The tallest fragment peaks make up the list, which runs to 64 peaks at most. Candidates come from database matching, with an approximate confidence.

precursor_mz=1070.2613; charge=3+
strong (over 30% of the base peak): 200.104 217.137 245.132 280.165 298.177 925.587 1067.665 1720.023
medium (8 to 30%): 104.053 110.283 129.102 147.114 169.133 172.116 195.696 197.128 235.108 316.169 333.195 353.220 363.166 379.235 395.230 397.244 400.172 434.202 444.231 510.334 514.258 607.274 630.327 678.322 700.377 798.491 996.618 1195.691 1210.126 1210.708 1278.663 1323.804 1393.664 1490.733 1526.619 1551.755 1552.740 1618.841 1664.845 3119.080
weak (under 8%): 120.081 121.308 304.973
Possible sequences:
  IGMTQVFAENGDLIPVTVIE[Methyl]AAPNVVLQKK 40%
Measured neutral mass: 3207.762 Da
Labelled peaks:
1720.023	y16+
280.165	int PVT-H2O
925.587	y8+
1067.665	y10+
298.177	int PVT
1210.708	y11+
996.618	y9+
397.244	int PVTV
1323.804	y12+
104.053	imm(M)
147.114	y1+
630.327	b6+
129.102	y1-H2O+
120.081	imm(F)

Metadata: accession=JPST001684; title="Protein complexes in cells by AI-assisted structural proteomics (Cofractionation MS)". Taxonomy: Bacillus subtilis subsp. subtilis str. 168. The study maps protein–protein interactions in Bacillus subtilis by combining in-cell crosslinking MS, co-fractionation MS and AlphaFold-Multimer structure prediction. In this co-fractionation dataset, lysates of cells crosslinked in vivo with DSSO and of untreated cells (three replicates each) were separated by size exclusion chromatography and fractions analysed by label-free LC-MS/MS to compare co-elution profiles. Sample conditions: strain: 168. Digestion of the proteins employed trypsin. The instrument was Q Exactive.